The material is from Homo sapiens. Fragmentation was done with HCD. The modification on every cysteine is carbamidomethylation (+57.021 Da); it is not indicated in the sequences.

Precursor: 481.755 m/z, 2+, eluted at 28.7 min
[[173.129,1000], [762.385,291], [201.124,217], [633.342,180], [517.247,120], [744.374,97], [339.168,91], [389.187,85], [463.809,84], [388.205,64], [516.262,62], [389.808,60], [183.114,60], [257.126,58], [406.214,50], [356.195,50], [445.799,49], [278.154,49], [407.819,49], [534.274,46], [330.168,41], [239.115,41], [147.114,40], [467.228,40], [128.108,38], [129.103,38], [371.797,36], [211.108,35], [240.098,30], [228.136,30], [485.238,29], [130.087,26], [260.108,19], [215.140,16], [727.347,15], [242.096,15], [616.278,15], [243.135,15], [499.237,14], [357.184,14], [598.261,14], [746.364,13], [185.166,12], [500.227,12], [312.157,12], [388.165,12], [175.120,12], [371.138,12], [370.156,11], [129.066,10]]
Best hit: SLEVQQMK - secure
Theoretical neutral mass: 961.4903 Da
Intensity explained: 79%
Measured neutral mass: 961.495 Da
Interpreted peaks: y1-18 at 129.103 | y1-17 at 130.087 | y1 at 147.114 | a2 at 173.129 | b2-18 at 183.114 | b2 at 201.124 | internal LE-28 at 215.140 | internal VQ at 228.136 | internal LE at 243.135 | internal QQ at 257.126 | internal QM at 260.108 | y2 at 278.154 | b3-18 at 312.157 | b3 at 330.168 | internal VQQ at 356.195 | internal QQM at 388.165 | y3-18 at 388.205 | y3-17 at 389.187 | y3 at 406.214 | internal EVQQ at 485.238 | y4-18 at 516.262 | y4-17 at 517.247 | y4 at 534.274 | y5 at 633.342 | y6-18 at 744.374 | y6 at 762.385